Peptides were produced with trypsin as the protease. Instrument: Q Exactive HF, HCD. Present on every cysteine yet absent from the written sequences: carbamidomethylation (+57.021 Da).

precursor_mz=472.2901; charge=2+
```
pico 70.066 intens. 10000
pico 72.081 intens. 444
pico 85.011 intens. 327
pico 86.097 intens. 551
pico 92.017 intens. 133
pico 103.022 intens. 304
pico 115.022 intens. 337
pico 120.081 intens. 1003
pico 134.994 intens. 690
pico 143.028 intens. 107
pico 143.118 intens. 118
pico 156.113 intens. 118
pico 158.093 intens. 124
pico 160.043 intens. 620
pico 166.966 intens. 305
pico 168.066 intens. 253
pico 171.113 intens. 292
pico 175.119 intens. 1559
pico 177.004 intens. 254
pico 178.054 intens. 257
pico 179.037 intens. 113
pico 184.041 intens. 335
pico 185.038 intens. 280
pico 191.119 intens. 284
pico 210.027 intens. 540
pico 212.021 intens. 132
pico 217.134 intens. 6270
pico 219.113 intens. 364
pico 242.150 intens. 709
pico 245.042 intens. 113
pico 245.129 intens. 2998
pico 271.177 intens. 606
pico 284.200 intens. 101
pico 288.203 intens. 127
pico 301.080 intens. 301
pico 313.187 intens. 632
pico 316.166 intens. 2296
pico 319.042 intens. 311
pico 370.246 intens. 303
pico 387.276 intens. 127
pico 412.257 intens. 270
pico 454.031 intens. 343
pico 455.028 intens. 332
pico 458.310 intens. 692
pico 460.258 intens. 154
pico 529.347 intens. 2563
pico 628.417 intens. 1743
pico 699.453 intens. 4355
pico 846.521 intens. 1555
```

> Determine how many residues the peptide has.
Its length is 9 residues.

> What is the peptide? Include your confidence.
PFAVAAVLR [firm, 99%]

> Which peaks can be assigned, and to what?
175.119 (y1); 288.203 (y2); 387.276 (y3); 458.310 (y4); 529.347 (y5); 628.417 (y6); 699.453 (y7); 846.521 (y8); 245.129 (b2); 316.166 (b3); 158.093 (y1-NH3); 271.177 (y2-NH3); 370.246 (y3-NH3); 217.134 (a2); 143.118 (int AV-CO); 171.113 (int AV); 191.119 (int FA-CO); 219.113 (int FA); 242.150 (int AVA); 284.200 (int AVL); 313.187 (int AVAA); 70.066 (imm P); 72.081 (imm V); 86.097 (imm L/I); 120.081 (imm F)

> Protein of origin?
Phenylalanine--tRNA ligase beta subunit (FARSB, Q9NSD9), residues 119 to 127.